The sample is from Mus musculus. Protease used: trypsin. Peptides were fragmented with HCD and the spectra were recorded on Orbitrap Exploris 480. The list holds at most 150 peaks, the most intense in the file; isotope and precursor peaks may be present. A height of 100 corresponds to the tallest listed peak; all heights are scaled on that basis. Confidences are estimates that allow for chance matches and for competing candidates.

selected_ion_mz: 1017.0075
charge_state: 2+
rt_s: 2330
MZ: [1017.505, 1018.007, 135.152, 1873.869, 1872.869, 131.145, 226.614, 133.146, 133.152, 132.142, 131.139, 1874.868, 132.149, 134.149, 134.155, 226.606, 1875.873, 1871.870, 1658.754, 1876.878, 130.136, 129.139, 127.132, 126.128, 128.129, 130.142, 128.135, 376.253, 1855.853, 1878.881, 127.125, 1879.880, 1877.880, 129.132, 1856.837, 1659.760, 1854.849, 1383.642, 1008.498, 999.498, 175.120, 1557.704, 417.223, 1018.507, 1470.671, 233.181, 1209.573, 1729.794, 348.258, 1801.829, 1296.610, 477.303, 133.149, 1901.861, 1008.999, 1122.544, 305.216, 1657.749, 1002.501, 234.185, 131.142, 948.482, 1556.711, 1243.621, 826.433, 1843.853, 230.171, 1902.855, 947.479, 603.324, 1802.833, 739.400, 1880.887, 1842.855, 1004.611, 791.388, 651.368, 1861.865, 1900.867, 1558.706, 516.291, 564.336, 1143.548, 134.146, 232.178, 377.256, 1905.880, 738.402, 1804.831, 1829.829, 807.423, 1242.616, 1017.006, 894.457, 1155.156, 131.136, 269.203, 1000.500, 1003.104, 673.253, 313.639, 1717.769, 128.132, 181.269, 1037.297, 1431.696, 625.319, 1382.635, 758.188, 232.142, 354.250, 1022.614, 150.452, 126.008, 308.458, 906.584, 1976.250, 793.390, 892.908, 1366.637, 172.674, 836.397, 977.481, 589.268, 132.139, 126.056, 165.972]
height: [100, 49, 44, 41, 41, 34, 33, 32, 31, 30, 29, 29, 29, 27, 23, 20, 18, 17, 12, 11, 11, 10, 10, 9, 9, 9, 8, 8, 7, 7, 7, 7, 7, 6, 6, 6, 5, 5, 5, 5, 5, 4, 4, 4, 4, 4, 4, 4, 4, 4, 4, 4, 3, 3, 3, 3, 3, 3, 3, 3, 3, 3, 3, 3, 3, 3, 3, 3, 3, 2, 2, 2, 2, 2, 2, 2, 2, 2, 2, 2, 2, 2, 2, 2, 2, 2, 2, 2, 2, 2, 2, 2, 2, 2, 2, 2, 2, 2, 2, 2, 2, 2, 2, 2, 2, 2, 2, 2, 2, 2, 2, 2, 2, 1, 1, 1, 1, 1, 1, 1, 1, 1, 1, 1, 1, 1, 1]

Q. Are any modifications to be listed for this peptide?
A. Yes. Modification list: a TMTpro tag on the N-terminus.

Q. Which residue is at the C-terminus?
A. R (arginine).

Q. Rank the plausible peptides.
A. (+304.21)-ATSSSSSSSGVGMSVGQGR
Estimated probability: 99%

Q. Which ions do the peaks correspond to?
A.
y1 175.120
y2 232.142
y4 417.223
y5 516.291
y6 603.324
y8 791.388
y10 947.479
y15 1382.635
y17 1556.711
y18 1657.749
b1 376.253
b2 477.303
b3 564.336
b4 651.368
b5 738.402
b8 999.498
b10 1143.548
b11 1242.616
b6-H2O 807.423
b7-H2O 894.457
a1 348.258
parent-NH3++ 1008.498
parent++ 1017.006
intact tag 305.216
tag reporter 126.128
tag reporter 127.125
tag reporter 127.132
tag reporter 128.129
tag reporter 128.132
tag reporter 128.135
tag reporter 129.132
tag reporter 129.139
tag reporter 130.136
tag reporter 130.142
tag reporter 131.136
tag reporter 131.139
tag reporter 131.142
tag reporter 131.145
tag reporter 132.139
tag reporter 132.142
tag reporter 132.149
tag reporter 133.146
tag reporter 133.149
tag reporter 133.152
tag reporter 134.146
tag reporter 134.149
tag reporter 134.155
tag reporter 135.152
b1 isotope 377.256
y10 isotope 948.482
b8 isotope 1000.500
parent-NH3++ isotope 1008.999
b11 isotope 1243.621
y17 isotope 1557.704
y17 2nd isotope 1558.706

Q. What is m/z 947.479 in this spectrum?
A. At m/z 947.479: y10, corresponding to the last 10 residues (GVGMSVGQGR), charge 1+.

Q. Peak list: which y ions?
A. y1, y2, y4, y5, y6, y8, y10, y15, y17 and y18.